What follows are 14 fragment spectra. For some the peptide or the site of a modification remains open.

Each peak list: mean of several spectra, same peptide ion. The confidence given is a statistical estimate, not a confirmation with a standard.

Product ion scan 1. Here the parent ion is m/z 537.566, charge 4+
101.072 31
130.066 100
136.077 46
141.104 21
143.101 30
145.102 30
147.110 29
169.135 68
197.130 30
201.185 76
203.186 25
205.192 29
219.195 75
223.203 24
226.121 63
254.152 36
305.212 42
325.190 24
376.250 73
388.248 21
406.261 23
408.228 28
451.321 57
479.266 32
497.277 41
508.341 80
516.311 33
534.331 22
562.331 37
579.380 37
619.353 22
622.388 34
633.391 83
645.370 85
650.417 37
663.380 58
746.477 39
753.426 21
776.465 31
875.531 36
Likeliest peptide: [iTRAQ8plex]-AWTIPVGATAPQAAGK[iTRAQ8plex], 99%
From protein: Ribosome-binding ATPase YchF (ychF, P0ABU2)
Position in protein: 292-307
Peak labels: 101.072 -> immonium Q; 254.152 -> internal PVG; 305.212 -> whole tag; 325.190 -> internal PVGA; 376.250 -> b1; 451.321 -> y1; 497.277 -> internal PVGATA; 508.341 -> y2; 562.331 -> b2; 579.380 -> y3; 633.391 -> y4-NH3; 645.370 -> b3-H2O; 650.417 -> y4; 663.380 -> b3; 776.465 -> b4; 875.531 -> y6

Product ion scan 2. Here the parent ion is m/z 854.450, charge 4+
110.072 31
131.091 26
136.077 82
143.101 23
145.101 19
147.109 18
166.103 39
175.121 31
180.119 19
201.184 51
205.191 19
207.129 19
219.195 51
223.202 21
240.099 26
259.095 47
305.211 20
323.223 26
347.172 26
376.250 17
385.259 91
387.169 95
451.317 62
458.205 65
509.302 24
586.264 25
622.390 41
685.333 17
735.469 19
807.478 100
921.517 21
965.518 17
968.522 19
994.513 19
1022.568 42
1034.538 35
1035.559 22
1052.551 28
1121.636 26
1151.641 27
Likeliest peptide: [iTRAQ8plex]-GFIIDDSVLYSGASLNDVYLHQHDK[iTRAQ8plex], 90%
From protein: CDP-diacylglycerol--serine O-phosphatidyltransferase PssA (pssA, P23830)
Position in protein: 141-165
Peak labels: 110.072 -> immonium H; 136.077 -> immonium Y; 305.211 -> whole tag; 451.317 -> y1; 509.302 -> b2; 622.390 -> b3; 735.469 -> b4; 965.518 -> b6; 968.522 -> y5; 994.513 -> y15(2+); 1034.538 -> b7-H2O; 1035.559 -> b7-H2O isotope; 1052.551 -> b7; 1151.641 -> b8

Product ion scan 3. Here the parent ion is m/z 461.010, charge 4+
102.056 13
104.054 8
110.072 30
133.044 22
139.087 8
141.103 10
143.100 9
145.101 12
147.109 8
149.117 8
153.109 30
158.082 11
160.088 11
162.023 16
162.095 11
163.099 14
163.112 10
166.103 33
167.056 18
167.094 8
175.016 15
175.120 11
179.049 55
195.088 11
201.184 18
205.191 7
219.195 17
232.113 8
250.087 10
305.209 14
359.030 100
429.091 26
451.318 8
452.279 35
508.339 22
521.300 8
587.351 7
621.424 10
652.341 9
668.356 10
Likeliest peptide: [iTRAQ8plex]-FSEVC[Carbamidomethyl]VGHLGK[iTRAQ8plex], 99%
From protein: Respiratory nitrate reductase 1 alpha chain (narG, P09152)
Position in protein: 834-844
Peak labels: 102.056 -> immonium E; 110.072 -> immonium H; 133.044 -> immonium C(cam); 305.209 -> whole tag; 451.318 -> y1; 452.279 -> b1; 508.339 -> y2; 521.300 -> b2-H2O; 621.424 -> y3; 668.356 -> b3

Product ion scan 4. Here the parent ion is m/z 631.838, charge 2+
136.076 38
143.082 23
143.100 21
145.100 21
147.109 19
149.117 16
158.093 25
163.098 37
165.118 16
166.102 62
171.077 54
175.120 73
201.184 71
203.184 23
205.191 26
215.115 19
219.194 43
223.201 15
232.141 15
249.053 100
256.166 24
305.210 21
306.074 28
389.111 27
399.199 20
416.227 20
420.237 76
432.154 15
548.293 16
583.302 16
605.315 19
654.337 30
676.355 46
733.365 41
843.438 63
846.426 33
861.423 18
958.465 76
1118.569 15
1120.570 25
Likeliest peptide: [iTRAQ8plex]-DYAYTIGR, 99%
From protein: Metalloprotease PmbA (pmbA, P0AFK0)
Position in protein: 204-211
Peak labels: 136.076 -> immonium Y; 158.093 -> y1-NH3; 175.120 -> y1; 215.115 -> y2-NH3; 232.141 -> y2; 305.210 -> whole tag; 420.237 -> b1; 583.302 -> b2; 654.337 -> b3; 843.438 -> y7

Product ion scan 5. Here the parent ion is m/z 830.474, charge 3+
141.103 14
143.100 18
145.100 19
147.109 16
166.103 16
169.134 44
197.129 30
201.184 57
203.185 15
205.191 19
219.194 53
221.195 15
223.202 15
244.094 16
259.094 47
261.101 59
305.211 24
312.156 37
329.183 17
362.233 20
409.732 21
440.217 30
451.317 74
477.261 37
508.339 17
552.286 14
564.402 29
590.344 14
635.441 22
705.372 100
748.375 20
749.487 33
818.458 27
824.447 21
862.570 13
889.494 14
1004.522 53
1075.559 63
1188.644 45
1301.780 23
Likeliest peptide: [iTRAQ8plex]-GDIDIADALPVDQLNALK[iTRAQ8plex], 99%
From protein: Probable D,D-dipeptide-binding periplasmic protein DdpA (ddpA, P76128)
Position in protein: 245-262
Peak labels: 169.134 -> internal PV-CO; 197.129 -> internal PV; 244.094 -> internal DQ; 305.211 -> whole tag; 312.156 -> internal PVD; 362.233 -> b1; 440.217 -> internal PVDQ; 451.317 -> y1; 477.261 -> b2; 564.402 -> y2; 590.344 -> b3; 635.441 -> y3; 705.372 -> b4; 749.487 -> y4; 818.458 -> b5; 862.570 -> y5; 889.494 -> b6; 1004.522 -> b7; 1075.559 -> b8; 1188.644 -> b9; 1301.780 -> y9

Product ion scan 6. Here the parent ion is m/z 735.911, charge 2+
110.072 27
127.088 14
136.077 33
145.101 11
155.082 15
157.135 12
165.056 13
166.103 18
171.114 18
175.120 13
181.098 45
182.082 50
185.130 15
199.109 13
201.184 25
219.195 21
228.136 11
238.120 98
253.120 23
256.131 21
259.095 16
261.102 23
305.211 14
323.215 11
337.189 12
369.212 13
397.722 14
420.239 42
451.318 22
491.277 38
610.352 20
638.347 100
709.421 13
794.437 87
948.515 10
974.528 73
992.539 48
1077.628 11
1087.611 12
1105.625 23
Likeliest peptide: [iTRAQ8plex]-DAFVGPTLIAY, 99%
From protein: Large ribosomal subunit protein uL10 (rplJ, P0A7J3)
Position in protein: 74-84
Peak labels: 127.088 -> internal GP-CO; 136.077 -> immonium Y; 155.082 -> internal GP; 157.135 -> internal IA-CO; 171.114 -> internal PT-CO; 181.098 -> internal PT-H2O; 182.082 -> y1; 185.130 -> internal IA; 199.109 -> internal PT; 238.120 -> internal GPT-H2O; 253.120 -> y2; 256.131 -> internal GPT; 305.211 -> whole tag; 369.212 -> internal GPTL; 420.239 -> b1; 491.277 -> b2; 610.352 -> a3; 638.347 -> b3; 794.437 -> b5; 974.528 -> b7-H2O; 992.539 -> b7; 1077.628 -> a8; 1087.611 -> b8-H2O; 1105.625 -> b8

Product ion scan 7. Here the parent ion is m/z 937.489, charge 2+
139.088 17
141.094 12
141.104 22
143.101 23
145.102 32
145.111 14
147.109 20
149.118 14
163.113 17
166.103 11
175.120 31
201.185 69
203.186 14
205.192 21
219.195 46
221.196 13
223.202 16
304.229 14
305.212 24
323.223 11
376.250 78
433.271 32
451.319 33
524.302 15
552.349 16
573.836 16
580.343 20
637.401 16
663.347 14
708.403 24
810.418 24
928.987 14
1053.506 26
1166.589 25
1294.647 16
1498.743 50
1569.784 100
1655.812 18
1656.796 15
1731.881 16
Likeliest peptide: [iTRAQ8plex]-AGFQLNEFSSSGLGR, 99%
From protein: Long-chain fatty acid transport protein (fadL, P10384)
Position in protein: 26-40
Peak labels: 175.120 -> y1; 305.212 -> whole tag; 376.250 -> b1; 433.271 -> b2; 552.349 -> a3; 580.343 -> b3; 663.347 -> y7; 708.403 -> b4; 810.418 -> y8; 928.987 -> p-NH3(2+); 1053.506 -> y10; 1166.589 -> y11; 1294.647 -> y12; 1498.743 -> y14

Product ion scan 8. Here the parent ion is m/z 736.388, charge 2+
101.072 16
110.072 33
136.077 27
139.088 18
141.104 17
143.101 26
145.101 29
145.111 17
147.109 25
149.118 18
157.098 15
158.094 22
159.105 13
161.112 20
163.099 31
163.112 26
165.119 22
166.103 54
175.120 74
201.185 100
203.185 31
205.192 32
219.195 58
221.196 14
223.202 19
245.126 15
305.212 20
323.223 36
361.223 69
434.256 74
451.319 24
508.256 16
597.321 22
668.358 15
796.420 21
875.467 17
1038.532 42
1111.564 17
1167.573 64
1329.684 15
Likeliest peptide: [iTRAQ8plex]-EYAQLSDVSR, 99%
From protein: Peptide chain release factor RF1 (prfA, P0A7I0)
Position in protein: 41-50
Peak labels: 101.072 -> immonium Q; 136.077 -> immonium Y; 158.094 -> y1-NH3; 175.120 -> y1; 245.126 -> y2-NH3; 305.212 -> whole tag; 361.223 -> y3; 434.256 -> b1; 597.321 -> b2; 668.358 -> b3; 796.420 -> b4; 875.467 -> y8; 1038.532 -> y9; 1111.564 -> b7

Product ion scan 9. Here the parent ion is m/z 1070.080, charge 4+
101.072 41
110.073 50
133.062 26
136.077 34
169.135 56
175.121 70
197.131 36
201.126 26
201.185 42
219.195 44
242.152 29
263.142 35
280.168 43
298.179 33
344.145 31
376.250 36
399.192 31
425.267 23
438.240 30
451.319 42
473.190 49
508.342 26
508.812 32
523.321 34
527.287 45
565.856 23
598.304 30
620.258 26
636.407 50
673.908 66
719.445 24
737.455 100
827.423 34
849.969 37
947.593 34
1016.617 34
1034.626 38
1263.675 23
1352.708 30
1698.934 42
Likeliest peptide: [iTRAQ8plex]-AFITPLSLQAVSGYPVSDSLLDPAAEAAMGHIELGK[iTRAQ8plex], 90%
From protein: Coenzyme A biosynthesis bifunctional protein CoaBC (coaBC, P0ABQ0)
Position in protein: 45-80
Peak labels: 101.072 -> immonium Q; 110.073 -> immonium H; 136.077 -> immonium Y; 280.168 -> internal PLS-H2O; 298.179 -> internal PLS; 376.250 -> b1; 399.192 -> internal PVSD; 451.319 -> y1; 508.342 -> y2; 523.321 -> b2; 636.407 -> b3; 719.445 -> b4-H2O; 737.455 -> b4; 849.969 -> y14(2+); 947.593 -> b6; 1016.617 -> b7-H2O; 1034.626 -> b7; 1698.934 -> y14

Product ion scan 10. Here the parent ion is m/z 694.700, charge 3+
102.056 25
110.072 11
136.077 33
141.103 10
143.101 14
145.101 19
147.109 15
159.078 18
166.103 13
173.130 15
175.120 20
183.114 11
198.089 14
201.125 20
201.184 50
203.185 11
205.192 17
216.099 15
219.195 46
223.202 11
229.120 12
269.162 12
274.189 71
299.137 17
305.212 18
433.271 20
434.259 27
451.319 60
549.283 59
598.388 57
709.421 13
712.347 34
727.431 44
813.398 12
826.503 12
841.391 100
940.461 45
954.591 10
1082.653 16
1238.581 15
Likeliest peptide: [iTRAQ8plex]-EDYEVTGGTVEFK[iTRAQ8plex], 99%
From protein: Probable ATP-dependent transporter SufC (sufC, P77499)
Position in protein: 51-63
Peak labels: 102.056 -> immonium E; 136.077 -> immonium Y; 159.078 -> internal TG; 173.130 -> internal VT-CO; 183.114 -> internal VT-H2O; 198.089 -> internal TGG-H2O; 201.125 -> internal VT; 216.099 -> internal TGG; 229.120 -> internal EV; 305.212 -> whole tag; 434.259 -> b1; 451.319 -> y1; 549.283 -> b2; 598.388 -> y2; 709.421 -> y3-H2O; 712.347 -> b3; 727.431 -> y3; 813.398 -> a4; 826.503 -> y4; 841.391 -> b4; 940.461 -> b5; 1238.581 -> b9-H2O

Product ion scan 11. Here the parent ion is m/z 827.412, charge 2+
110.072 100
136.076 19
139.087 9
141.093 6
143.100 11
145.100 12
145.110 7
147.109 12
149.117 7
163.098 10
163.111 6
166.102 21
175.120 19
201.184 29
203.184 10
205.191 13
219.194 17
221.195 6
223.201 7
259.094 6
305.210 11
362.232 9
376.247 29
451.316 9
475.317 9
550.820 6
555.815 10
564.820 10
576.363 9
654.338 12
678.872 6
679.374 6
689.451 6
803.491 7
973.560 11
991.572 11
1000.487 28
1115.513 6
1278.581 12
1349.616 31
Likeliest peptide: [iTRAQ8plex]-AYDGLNYNTYR, 90%
From protein: Chaperone SurA (surA, P0ABZ6)
Position in protein: 119-129
Peak labels: 136.076 -> immonium Y; 175.120 -> y1; 305.210 -> whole tag; 376.247 -> b1; 654.338 -> b3; 1000.487 -> y8; 1115.513 -> y9; 1278.581 -> y10

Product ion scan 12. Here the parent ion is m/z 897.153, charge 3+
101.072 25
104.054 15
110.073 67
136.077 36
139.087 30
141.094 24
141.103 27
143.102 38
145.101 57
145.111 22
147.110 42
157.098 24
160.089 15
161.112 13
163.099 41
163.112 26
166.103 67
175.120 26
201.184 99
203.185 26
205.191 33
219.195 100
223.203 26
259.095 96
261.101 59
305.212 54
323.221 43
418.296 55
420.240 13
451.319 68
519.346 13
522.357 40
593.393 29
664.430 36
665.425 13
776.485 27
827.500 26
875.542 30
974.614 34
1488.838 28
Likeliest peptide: [iTRAQ8plex]-ITIGSVVGTMGN[Deamidated]GGQANYAAAK[iTRAQ8plex], 75% / [iTRAQ8plex]-ITIGSVVGTMGNGGQAN[Deamidated]YAAAK[iTRAQ8plex], 10%
The site of the modification is ambiguous.
From protein: 3-oxoacyl-[acyl-carrier-protein] reductase FabG (fabG, P0AEK2)
Position in protein: 134-155
Peak labels, taking the likeliest candidate: 101.072 -> immonium Q; 104.054 -> immonium M; 136.077 -> immonium Y; 305.212 -> whole tag; 418.296 -> b1; 451.319 -> y1; 519.346 -> b2; 522.357 -> y2; 593.393 -> y3; 664.430 -> y4; 665.425 -> y4 isotope; 776.485 -> b5; 827.500 -> y5; 875.542 -> b6; 974.614 -> b7

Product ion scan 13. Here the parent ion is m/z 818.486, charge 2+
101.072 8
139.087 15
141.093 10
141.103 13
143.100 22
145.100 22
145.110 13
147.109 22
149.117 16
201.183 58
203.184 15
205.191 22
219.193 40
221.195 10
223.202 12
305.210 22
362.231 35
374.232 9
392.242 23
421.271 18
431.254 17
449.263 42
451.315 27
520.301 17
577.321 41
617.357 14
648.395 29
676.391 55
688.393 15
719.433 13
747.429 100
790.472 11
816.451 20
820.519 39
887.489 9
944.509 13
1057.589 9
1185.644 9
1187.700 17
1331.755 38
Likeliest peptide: [iTRAQ8plex]-GSPAAQAGLQK[iTRAQ8plex], 99%
From protein: Periplasmic pH-dependent serine endoprotease DegQ (degQ, P39099)
Position in protein: 400-410
Peak labels: 101.072 -> immonium Q; 305.210 -> whole tag; 362.231 -> b1; 421.271 -> a2; 431.254 -> b2-H2O; 449.263 -> b2; 451.315 -> y1; 617.357 -> b4; 688.393 -> b5; 816.451 -> b6; 820.519 -> y5; 887.489 -> b7; 944.509 -> b8; 1057.589 -> b9; 1185.644 -> b10; 1187.700 -> y9

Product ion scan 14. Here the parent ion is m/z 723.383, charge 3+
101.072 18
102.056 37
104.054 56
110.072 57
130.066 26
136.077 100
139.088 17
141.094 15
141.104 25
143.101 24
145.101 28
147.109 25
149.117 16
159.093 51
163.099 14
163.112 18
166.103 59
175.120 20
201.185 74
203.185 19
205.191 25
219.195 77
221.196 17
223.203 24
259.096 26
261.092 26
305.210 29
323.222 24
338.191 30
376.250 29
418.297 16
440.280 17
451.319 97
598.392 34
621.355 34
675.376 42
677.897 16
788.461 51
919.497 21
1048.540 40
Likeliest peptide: [iTRAQ8plex]-ANQGIMEFVEM[Oxidation]FK[iTRAQ8plex], 99%
From protein: Serine/threonine kinase YeaG (yeaG, P0ACY3)
Position in protein: 254-266
Peak labels: 101.072 -> immonium Q; 102.056 -> immonium E; 104.054 -> immonium M; 305.210 -> whole tag; 376.250 -> b1; 451.319 -> y1; 598.392 -> y2; 675.376 -> b4; 788.461 -> b5; 919.497 -> b6; 1048.540 -> b7

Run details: organism=Escherichia coli. Ion dissociation was performed by HCD.